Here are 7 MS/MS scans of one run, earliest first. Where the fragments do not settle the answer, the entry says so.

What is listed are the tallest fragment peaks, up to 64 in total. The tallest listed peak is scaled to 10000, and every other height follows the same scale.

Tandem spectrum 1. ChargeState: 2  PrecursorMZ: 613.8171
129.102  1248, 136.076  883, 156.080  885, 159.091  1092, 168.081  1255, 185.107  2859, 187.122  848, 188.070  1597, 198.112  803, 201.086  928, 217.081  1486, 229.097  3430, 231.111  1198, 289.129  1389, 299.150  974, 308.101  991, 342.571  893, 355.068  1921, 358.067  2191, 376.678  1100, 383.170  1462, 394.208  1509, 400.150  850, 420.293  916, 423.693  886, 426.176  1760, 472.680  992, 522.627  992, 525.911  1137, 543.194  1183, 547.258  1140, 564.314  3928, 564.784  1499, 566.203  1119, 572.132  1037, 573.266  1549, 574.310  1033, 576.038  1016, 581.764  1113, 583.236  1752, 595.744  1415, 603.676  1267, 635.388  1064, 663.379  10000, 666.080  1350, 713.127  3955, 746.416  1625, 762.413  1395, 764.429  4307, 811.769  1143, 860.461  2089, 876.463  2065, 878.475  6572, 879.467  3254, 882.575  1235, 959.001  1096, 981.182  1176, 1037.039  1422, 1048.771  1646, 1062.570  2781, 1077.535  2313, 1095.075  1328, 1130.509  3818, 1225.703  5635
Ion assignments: none made
Peptide: unassigned

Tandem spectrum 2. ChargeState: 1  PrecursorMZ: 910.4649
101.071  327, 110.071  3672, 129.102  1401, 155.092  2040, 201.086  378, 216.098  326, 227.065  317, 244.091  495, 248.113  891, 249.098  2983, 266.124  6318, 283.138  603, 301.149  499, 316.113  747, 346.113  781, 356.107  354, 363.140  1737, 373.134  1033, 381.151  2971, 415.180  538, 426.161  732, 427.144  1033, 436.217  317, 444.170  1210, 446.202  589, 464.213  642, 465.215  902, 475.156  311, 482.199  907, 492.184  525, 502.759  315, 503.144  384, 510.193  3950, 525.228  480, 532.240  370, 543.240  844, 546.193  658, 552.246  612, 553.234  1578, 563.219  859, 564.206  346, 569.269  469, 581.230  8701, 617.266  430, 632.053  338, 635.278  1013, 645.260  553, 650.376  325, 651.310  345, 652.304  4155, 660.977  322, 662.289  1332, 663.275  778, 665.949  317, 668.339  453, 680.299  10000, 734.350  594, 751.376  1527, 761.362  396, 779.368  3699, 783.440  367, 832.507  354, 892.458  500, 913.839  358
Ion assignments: 680.299 b6+; 581.230 b5+; 266.124 b2+; 652.304 a6+; 510.193 b4+; 779.368 b7+; 110.071 imm. H; 381.151 b3+; 553.234 a5+; 751.376 a7+; 662.289 b6-H2O+; 444.170 int(QDEA); 373.134 int(QDE); 482.199 a4+; 563.219 b5-H2O+; 663.275 b6-NH3+; 316.113 int(DEA); 415.180 int(DEAV); 492.184 b4-H2O+; 892.458 precursor-H2O+; 244.091 int(QD); 761.362 b7-H2O+; 201.086 int(EA); 564.206 b5-NH3+; 101.071 imm. Q; 216.098 int(QD-CO)
Peptide: HQDEAVVL
Estimated confidence: 98%

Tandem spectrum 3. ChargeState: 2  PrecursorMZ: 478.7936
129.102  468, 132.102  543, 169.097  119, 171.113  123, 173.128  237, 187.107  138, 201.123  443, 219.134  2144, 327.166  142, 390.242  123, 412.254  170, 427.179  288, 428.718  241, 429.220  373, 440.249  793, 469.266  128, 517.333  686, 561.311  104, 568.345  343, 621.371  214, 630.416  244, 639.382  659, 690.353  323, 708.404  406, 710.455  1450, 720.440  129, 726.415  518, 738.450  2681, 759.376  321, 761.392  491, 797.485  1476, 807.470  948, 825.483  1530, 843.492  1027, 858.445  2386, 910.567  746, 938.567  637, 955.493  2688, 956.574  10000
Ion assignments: 956.574 precursor+; 738.450 b7+; 219.134 y2+; 825.483 b8+; 797.485 a8+; 710.455 a7+; 807.470 b8-H2O+; 440.249 b4+; 517.333 y5+; 639.382 b6+; 132.102 y1+; 201.123 y2-H2O+; 568.345 b5+; 630.416 y6+; 621.371 b6-H2O+; 412.254 a4+; 327.166 b3+; 720.440 b7-H2O+
Peptide: [-17.0265]-QSKIKAVSL
Estimated confidence: 95%

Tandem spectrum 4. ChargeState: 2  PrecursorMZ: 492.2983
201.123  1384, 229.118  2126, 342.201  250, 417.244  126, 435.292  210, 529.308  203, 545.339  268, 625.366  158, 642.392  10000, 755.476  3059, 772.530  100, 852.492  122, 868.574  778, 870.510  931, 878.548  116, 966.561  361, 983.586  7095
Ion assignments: 642.392 y5+; 983.586 precursor+; 755.476 y6+; 229.118 b2+; 201.123 a2+; 545.339 y4+; 342.201 b3+; 625.366 y5-NH3+; 417.244 y3+; 852.492 b7+
Peptide: DLLPKREL
Estimated confidence: 95%

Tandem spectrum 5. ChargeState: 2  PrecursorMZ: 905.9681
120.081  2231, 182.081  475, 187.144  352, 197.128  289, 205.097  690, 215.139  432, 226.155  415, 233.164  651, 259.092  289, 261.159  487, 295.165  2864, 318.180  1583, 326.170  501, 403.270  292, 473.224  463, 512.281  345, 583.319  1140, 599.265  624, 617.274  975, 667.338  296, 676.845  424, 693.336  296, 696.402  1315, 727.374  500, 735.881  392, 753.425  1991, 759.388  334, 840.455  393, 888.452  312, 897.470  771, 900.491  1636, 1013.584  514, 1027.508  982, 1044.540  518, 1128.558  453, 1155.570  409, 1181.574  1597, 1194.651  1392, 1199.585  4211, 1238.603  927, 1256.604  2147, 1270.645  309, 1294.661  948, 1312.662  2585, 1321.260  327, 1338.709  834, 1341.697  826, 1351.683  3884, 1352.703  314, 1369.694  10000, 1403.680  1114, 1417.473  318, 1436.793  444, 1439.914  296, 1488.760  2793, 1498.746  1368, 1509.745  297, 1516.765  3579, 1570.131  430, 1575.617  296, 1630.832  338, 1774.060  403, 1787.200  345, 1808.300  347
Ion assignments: none made
Peptide: not identified

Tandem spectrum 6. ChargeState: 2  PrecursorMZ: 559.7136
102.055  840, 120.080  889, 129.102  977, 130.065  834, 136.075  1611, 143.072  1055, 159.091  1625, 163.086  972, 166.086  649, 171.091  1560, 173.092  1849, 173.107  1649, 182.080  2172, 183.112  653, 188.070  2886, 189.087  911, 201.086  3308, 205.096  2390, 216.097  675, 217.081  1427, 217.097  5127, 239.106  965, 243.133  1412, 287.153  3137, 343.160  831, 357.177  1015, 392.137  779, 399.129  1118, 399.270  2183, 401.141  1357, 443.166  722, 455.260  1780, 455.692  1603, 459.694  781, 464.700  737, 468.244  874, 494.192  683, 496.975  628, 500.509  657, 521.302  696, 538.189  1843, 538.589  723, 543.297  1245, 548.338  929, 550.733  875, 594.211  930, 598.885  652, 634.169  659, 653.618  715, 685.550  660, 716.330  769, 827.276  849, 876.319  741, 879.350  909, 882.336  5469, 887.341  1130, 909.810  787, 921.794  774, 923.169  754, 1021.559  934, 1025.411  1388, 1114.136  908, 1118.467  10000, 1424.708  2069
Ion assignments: none made
Peptide: not identified

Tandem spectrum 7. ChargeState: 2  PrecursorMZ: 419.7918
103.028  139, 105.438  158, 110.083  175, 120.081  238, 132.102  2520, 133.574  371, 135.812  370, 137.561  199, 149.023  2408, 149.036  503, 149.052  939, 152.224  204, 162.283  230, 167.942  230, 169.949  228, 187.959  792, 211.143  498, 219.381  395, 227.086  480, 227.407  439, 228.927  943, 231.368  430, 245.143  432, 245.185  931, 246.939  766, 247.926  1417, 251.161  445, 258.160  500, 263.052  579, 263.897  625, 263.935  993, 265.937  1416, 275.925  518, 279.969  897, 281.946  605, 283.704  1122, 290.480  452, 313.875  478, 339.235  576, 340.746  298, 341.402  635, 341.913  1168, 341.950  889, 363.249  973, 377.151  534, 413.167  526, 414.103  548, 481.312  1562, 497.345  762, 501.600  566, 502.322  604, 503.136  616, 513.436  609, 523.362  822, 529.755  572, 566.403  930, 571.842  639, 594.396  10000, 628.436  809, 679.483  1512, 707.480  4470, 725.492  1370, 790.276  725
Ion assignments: 594.396 b6+; 707.480 b7+; 132.102 y1+; 481.312 int(PKLAA); 679.483 a7+; 725.492 y7+; 363.249 y7++; 245.185 y2+; 566.403 a6+; 523.362 b5+; 628.436 y6+; 339.235 b3+; 211.143 b2+
Peptide: LPKLAALL
Estimated confidence: 90%

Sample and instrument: Sample origin: Homo sapiens. Sample conditions: strain: C8166; material: T cell line cells; treatment: HIV-1 IIIB infection; extract: HLA class I-bound peptides (W6/32 immunoprecipitation). Protease treatment was omitted before the peptides were measured. The mass spectrometer used for acquisition was Orbitrap Fusion Lumos.